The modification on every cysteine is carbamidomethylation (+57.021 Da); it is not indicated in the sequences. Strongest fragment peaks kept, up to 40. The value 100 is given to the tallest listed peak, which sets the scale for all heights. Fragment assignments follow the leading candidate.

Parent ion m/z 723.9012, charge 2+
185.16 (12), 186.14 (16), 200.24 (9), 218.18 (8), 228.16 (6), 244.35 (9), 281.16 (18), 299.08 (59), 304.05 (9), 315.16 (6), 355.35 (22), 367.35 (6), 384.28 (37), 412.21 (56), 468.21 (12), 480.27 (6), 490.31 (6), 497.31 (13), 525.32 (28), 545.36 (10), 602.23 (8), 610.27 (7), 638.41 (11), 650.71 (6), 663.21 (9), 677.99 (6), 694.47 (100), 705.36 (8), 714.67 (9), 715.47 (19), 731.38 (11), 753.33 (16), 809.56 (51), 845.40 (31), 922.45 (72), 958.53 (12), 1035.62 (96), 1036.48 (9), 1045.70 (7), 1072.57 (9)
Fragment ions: 218.18 y2, 355.35 y3, 468.21 y4, 694.47 y6, 809.56 y7, 922.45 y8, 1035.62 y9, 185.16 b2, 299.08 b3, 412.21 b4, 525.32 b5, 638.41 b6, 753.33 b7, 200.24 y2-H2O, 281.16 b3-H2O, 384.28 a4, 497.31 a5, 610.27 a6, 714.67 precursor-H2O^2+, 1036.48 y9 13C
Proposed sequence: PSNILLDPELHAK (99%)
Mods: none
Elemental formula: C65H107N17O20
Precursor mass error: +0.0 ppm
Share of listed intensity explained: 76%
Backbone bonds with an ion: 9 of 12
Species: Mus musculus
Measured neutral mass: 1445.788 Da

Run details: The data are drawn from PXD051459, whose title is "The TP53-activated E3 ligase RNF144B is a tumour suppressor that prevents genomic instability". The sample material stems from Mus musculus. Recorded for this sample: material: oncogene-expressing (E1A, HRas G12V) mouse embryonic fibroblasts; genotype: control shRNA (Renilla); medium: DMEM with 10% FBS. Digestion protease: trypsin. Acquisition: HCD on Orbitrap Eclipse. Expect fragment mass errors of up to 0.5 m/z.